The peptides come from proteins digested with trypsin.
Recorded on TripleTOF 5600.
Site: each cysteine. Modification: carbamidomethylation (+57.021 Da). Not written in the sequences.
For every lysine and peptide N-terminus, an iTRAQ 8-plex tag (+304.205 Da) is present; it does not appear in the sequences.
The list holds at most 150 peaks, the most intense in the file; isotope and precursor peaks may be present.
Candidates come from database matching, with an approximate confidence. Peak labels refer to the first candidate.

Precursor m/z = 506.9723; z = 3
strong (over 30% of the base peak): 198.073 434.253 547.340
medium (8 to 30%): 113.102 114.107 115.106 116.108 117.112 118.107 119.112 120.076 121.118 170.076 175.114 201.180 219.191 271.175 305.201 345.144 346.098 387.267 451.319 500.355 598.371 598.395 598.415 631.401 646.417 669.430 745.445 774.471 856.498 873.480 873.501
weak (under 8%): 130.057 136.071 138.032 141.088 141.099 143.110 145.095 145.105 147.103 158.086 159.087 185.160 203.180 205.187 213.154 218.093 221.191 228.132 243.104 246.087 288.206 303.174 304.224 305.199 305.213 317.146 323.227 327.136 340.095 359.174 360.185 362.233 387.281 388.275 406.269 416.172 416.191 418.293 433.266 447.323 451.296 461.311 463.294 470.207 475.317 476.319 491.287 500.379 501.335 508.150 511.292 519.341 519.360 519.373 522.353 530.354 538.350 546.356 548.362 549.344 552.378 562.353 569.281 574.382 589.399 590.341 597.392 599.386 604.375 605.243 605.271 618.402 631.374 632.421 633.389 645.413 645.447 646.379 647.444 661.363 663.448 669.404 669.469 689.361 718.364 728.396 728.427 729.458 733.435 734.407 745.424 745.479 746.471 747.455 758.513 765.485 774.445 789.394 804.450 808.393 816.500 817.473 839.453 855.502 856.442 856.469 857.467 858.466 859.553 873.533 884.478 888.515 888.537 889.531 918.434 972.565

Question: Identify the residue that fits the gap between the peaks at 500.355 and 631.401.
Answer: The two peaks differ by 131.046; this matches methionine (M), residue mass 131.040.

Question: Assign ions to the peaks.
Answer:
mz,ion
288.206,y2 +LR
387.267,y3 +V
500.355,y4 +L
631.401,y5 +M
745.445,y6 +N
873.501,y7 +Q
972.565,y8 +V
434.253,b1 +E
547.340,b2 +L
646.417,b3 +V
774.471,b4 +Q
888.515,b5 +N
271.175,y2-NH3
728.427,y6-NH3
856.469,y7-NH3
406.269,a1
519.341,a2
618.402,a3
746.471,a4
359.174,internal NML
305.213,whole tag
113.102,tag reporter
114.107,tag reporter
115.106,tag reporter
116.108,tag reporter
117.112,tag reporter
118.107,tag reporter
119.112,tag reporter
121.118,tag reporter
857.467,y7-NH3 iso1

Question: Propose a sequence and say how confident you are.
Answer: ELVQNMLVLR
Reliability: confident, 99%

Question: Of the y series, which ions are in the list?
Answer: y2, y3, y4, y5, y6, y7 and y8.

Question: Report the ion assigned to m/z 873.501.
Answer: Ion y7 is the peak at m/z 873.501: the last 7 residues (QNMLVLR), charge 1+.

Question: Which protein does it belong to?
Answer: Glucose-6-phosphate 1-dehydrogenase (Ahy_A01g003929, A0A445EUJ0), residues 190 to 199; it is shared, with other genes numbering 2.